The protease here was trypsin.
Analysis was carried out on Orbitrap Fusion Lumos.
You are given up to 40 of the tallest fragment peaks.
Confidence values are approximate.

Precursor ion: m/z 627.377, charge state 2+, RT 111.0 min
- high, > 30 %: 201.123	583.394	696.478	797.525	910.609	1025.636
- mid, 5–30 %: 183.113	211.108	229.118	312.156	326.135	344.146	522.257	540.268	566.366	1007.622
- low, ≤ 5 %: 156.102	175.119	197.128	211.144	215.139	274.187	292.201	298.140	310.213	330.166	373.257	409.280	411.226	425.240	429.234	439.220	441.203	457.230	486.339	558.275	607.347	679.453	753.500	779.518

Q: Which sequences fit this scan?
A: {"EVDLTLPLVVR": "99%"}

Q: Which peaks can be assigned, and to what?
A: y1 (175.119), y2 (274.187), y3 (373.257), y4 (486.339), y5 (583.394), y5++ (292.201), y6 (696.478), y7 (797.525), y8 (910.609), y9 (1025.636), b2 (229.118), b3 (344.146), b4 (457.230), b5 (558.275), y5-NH3 (566.366), y6-NH3 (679.453), y7-H2O (779.518), y9-H2O (1007.622), b2-H2O (211.108), b3-H2O (326.135), b4-H2O (439.220), b5-H2O (540.268), a2 (201.123), a4 (429.234), int LT-H2O (197.128), int LP (211.144), int LT (215.139), int PLV (310.213), int DLT-H2O (312.156), int DLT (330.166), int PLVV (409.280)

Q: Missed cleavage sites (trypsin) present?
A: No.

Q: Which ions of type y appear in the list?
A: y1, y2, y3, y4, y5, y6, y7, y8 and y9.

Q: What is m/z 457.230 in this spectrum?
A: Peak at m/z 457.230, assigned b4: the first 4 residues (EVDL), charge 1+.

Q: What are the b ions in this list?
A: b2, b3, b4 and b5.